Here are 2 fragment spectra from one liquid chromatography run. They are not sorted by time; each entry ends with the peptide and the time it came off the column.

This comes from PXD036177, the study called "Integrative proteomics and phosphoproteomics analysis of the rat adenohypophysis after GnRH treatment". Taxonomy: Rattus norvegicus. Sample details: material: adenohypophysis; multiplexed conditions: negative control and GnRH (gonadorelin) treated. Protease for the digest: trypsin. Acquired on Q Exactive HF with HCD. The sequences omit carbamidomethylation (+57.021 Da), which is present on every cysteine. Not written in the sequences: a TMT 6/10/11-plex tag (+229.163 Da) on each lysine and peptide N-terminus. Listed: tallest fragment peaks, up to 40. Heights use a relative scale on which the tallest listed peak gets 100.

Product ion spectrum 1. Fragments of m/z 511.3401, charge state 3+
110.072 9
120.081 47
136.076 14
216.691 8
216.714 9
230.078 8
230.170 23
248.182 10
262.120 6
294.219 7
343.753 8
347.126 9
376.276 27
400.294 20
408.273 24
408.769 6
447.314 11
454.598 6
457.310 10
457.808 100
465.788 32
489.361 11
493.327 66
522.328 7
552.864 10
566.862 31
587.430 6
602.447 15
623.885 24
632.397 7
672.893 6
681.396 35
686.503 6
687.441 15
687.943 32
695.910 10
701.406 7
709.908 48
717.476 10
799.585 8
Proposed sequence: KLN(+0.98)DLIK
Probability correct: 0.95
Annotated peaks:
110.072 9 ?
120.081 47 ?
136.076 14 ?
216.691 8 ?
216.714 9 ?
230.078 8 ?
230.170 23 whole tag
248.182 10 ?
262.120 6 ?
294.219 7 b1(2+)
343.753 8 ?
347.126 9 ?
376.276 27 y1
400.294 20 ?
408.273 24 b3(2+)
408.769 6 ?
447.314 11 ?
454.598 6 ?
457.310 10 ?
457.808 100 ?
465.788 32 b4(2+)
489.361 11 y2
493.327 66 ?
522.328 7 b5(2+)
552.864 10 ?
566.862 31 ?
587.430 6 b1
602.447 15 y3
623.885 24 ?
632.397 7 ?
672.893 6 ?
681.396 35 ?
686.503 6 ?
687.441 15 ?
687.943 32 ?
695.910 10 ?
701.406 7 ?
709.908 48 ?
717.476 10 y4
799.585 8 ?
Elution time: 37.9 minutes

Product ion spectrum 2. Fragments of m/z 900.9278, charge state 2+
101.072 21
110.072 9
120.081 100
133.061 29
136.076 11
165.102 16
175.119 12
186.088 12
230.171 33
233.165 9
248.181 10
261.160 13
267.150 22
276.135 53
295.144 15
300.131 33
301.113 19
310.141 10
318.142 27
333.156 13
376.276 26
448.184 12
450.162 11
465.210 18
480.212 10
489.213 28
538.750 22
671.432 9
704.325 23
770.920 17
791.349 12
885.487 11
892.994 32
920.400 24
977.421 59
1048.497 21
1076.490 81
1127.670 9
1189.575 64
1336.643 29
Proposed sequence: GECQSEGVLFFQGN
Probability correct: 0.99
Annotated peaks:
101.072 21 imm(Q)
110.072 9 ?
120.081 100 imm(F)
133.061 29 y1
136.076 11 ?
165.102 16 ?
175.119 12 ?
186.088 12 QG internal
230.171 33 whole tag
233.165 9 LF-CO internal
248.181 10 ?
261.160 13 LF internal
267.150 22 FF-CO internal
276.135 53 FQ internal
295.144 15 FF internal
300.131 33 y3-H2O
301.113 19 y3-NH3
310.141 10 ?
318.142 27 y3
333.156 13 FQG internal
376.276 26 ?
448.184 12 y4-NH3
450.162 11 ?
465.210 18 y4
480.212 10 ?
489.213 28 ?
538.750 22 ?
671.432 9 ?
704.325 23 b4
770.920 17 ?
791.349 12 ?
885.487 11 ?
892.994 32 ?
920.400 24 b6
977.421 59 b7
1048.497 21 a8
1076.490 81 b8
1127.670 9 ?
1189.575 64 b9
1336.643 29 b10
Elution time: 47.1 minutes